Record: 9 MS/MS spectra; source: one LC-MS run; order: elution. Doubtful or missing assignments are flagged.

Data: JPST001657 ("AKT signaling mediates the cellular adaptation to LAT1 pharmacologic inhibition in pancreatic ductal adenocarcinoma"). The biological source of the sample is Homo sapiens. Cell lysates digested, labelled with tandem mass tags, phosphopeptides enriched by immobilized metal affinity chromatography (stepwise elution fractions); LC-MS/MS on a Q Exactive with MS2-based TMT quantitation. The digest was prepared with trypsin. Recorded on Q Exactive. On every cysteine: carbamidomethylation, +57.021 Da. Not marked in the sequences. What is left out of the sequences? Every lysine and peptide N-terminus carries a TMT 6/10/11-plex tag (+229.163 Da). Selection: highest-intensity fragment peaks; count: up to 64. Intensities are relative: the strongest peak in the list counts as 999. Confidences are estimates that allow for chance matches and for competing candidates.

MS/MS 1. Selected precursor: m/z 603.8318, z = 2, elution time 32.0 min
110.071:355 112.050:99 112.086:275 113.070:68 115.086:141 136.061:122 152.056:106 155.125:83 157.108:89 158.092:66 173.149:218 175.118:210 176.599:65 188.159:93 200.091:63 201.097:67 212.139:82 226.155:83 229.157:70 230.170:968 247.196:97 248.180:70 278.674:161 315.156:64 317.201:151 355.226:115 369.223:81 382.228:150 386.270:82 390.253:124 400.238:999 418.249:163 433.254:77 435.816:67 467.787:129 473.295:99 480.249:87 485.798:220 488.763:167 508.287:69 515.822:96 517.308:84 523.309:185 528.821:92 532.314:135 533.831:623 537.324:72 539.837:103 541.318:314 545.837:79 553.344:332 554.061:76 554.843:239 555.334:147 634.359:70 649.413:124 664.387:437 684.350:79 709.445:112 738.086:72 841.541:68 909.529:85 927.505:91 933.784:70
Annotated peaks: none
Sequence: unidentified
Measured neutral mass: 1205.649 Da

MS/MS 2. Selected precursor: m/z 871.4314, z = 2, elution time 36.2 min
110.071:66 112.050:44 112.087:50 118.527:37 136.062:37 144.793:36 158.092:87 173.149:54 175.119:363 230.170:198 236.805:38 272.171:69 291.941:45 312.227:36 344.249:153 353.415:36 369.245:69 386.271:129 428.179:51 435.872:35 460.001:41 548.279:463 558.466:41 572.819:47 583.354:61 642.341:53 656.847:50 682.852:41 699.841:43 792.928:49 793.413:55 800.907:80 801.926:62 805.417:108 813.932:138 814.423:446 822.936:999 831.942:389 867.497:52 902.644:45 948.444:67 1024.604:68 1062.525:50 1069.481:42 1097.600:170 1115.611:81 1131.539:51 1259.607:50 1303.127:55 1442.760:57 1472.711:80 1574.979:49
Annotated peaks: none
Sequence: no reliable match
Measured neutral mass: 1740.848 Da

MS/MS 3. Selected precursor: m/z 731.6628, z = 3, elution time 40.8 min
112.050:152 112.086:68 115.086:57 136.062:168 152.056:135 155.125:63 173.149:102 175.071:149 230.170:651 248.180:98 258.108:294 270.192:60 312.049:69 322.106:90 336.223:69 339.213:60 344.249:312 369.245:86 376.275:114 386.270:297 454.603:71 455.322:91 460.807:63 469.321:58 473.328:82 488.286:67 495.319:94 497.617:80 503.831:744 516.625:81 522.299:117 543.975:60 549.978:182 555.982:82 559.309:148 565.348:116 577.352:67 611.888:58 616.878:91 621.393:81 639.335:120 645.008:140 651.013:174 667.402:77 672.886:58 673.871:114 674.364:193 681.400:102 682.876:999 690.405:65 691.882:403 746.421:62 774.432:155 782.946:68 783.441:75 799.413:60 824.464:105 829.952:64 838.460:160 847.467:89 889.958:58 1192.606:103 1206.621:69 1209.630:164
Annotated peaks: b1 +R = 386.270; b4 2+ +PPK = 469.321; y2-H3PO4 = 175.071; y3-H3PO4 = 322.106; b4-NH3 2+ = 460.807; b5-H3PO4 2+ = 503.831; b7-H3PO4 2+ = 616.878; b8-H3PO4 2+ = 681.400; b10-H3PO4 2+ = 774.432; b11-H3PO4 2+ = 838.460; a2 = 455.322; Imm-R-NH3 = 112.086; whole tag = 230.170
Sequence: RPPKS(+79.97)PEEEGQM(+15.99)S(+79.97)S [30%]; else something else [70%]
Measured neutral mass: 2191.967 Da

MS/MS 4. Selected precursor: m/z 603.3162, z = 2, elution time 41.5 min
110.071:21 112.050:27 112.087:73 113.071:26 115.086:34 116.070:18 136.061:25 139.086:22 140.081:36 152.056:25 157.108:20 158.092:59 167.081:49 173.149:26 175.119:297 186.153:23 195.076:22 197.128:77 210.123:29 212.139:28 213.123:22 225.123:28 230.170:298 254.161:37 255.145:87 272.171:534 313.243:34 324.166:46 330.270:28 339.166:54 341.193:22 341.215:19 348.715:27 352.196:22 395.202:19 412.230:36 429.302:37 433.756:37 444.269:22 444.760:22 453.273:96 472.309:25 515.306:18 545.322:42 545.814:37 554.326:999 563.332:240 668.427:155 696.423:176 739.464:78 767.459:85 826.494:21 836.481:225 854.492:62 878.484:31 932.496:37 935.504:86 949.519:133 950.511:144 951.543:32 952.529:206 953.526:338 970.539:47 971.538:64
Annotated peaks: none
Sequence: no reliable match
Measured neutral mass: 1204.618 Da

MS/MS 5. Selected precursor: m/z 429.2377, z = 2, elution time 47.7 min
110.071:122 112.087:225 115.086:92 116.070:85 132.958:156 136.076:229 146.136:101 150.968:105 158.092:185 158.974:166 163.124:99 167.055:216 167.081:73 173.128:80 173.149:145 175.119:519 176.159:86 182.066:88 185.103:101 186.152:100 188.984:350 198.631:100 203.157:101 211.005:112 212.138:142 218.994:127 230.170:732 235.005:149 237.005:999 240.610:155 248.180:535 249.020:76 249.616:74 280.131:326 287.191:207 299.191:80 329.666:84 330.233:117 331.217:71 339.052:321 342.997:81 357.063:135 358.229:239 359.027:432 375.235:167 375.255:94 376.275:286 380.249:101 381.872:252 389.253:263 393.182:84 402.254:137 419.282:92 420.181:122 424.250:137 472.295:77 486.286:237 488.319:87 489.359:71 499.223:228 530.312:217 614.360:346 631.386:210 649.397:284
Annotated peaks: none
Sequence: no reliable match
Measured neutral mass: 856.461 Da

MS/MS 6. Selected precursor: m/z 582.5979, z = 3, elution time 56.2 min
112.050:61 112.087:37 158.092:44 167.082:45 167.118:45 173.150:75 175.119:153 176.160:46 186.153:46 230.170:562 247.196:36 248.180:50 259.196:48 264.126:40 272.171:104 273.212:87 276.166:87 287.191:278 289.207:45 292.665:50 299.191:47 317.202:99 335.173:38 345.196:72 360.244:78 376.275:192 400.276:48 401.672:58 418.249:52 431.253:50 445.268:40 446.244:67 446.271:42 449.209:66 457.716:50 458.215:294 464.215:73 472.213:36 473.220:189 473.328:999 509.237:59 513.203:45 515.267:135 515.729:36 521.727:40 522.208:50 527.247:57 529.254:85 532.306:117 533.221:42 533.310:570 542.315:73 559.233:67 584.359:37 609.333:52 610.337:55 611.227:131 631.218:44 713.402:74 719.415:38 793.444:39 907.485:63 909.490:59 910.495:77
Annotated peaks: none
Sequence: unknown
Measured neutral mass: 1744.772 Da

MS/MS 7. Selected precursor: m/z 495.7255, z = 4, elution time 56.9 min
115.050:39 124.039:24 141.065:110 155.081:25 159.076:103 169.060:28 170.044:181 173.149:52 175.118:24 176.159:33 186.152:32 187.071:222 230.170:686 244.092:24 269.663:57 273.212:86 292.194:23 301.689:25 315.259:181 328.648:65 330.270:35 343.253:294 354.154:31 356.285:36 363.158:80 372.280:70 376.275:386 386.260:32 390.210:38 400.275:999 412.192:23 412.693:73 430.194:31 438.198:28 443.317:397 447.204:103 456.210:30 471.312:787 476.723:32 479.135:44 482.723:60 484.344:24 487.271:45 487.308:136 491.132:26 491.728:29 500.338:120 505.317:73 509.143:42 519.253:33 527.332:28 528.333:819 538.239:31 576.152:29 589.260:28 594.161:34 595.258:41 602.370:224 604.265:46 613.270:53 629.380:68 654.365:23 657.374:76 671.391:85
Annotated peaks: none
Sequence: not identified
Measured neutral mass: 1978.873 Da

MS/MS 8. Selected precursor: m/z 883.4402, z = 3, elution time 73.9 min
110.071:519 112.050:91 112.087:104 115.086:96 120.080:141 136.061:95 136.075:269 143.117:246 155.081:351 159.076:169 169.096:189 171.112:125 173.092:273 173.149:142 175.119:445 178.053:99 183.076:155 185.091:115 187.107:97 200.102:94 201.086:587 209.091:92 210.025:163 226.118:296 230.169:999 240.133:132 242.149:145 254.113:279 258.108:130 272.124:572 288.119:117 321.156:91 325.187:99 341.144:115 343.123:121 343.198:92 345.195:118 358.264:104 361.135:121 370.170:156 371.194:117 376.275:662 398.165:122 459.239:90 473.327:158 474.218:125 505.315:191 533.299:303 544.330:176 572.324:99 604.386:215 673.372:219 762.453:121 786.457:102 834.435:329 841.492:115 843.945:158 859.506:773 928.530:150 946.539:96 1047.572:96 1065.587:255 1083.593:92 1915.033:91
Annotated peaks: none
Sequence: unassigned
Measured neutral mass: 2647.299 Da

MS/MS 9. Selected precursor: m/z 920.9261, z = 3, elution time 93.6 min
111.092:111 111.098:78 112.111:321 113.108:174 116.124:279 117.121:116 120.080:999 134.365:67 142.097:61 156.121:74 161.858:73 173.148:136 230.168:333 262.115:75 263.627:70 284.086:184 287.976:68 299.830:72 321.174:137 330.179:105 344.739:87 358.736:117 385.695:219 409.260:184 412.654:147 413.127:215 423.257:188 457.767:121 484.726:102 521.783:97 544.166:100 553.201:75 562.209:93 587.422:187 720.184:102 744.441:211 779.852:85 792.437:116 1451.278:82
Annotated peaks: none
Sequence: none found
Measured neutral mass: 2759.756 Da